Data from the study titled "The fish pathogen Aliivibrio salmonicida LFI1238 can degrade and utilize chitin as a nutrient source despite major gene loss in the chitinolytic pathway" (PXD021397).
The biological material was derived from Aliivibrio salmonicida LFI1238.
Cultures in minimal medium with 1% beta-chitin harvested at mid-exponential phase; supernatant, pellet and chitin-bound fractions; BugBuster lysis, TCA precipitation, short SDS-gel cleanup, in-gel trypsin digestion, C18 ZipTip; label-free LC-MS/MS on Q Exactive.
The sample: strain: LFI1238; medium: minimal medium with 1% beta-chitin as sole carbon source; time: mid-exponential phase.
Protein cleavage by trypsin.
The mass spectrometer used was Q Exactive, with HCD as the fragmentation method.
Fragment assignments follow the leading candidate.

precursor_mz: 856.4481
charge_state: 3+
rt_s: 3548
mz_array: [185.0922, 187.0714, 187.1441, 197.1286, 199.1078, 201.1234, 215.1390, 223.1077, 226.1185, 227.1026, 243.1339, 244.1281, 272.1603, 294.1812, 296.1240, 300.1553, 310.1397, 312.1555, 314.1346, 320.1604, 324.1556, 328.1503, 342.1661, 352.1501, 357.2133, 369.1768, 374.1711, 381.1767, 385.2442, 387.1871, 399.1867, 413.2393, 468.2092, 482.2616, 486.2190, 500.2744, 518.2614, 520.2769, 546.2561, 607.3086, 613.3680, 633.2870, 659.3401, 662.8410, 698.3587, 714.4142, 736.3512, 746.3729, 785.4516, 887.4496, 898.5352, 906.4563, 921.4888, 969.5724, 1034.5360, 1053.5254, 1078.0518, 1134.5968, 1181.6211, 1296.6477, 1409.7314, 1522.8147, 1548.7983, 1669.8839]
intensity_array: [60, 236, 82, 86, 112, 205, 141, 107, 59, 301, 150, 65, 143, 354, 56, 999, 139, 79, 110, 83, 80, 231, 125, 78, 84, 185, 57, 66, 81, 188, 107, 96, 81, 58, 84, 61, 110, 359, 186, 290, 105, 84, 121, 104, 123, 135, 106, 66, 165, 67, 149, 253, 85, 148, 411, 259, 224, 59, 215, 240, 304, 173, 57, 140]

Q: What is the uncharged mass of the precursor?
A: Multiplying (m/z − 1.00728) by 3 gives a neutral mass of 2566.322 Da.

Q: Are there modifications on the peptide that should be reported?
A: No, none.

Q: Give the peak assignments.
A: 294.18 = y2, 520.28 = y4, 607.31 = y5, 736.35 = y6, 906.46 = y8, 1053.53 = y9, 1181.62 = y10, 1296.65 = y11, 1409.73 = y12, 1522.81 = y13, 1669.88 = y14, 921.49 = y16^2, 1034.54 = y18^2, 1078.05 = y19^2, 1134.60 = y20^2, 300.16 = b3, 413.24 = b4, 500.27 = b5, 518.26 = y9-H2O^2, 482.26 = b5-H2O, 272.16 = a3, 385.24 = a4, 185.09 = internal SP, 187.07 = internal GE, 199.11 = internal PE-CO, 201.12 = internal LS, 227.10 = internal PE, 243.13 = internal EL, 244.13 = internal DK, 296.12 = internal SPE-H2O, 310.14 = internal PET-H2O, 314.13 = internal SPE, 320.16 = internal TAF, 328.15 = internal PET, 374.17 = internal PEF, 387.19 = internal GELS, 399.19 = internal PETA, 546.26 = internal PETAF, 659.34 = internal PETAFI

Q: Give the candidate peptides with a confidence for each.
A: LGELSPETAFILDKFGLESPEFK
Match confidence: 0.99
Other possibilities: none found
Looks chimeric with: TIAAIEAGDKEAATAALAIATPLLDR [z=3] - 215.14 = b2, 357.21 = b4, 613.37 = y5, 714.41 = y6, 785.45 = y7, 898.54 = y8, 969.57 = y9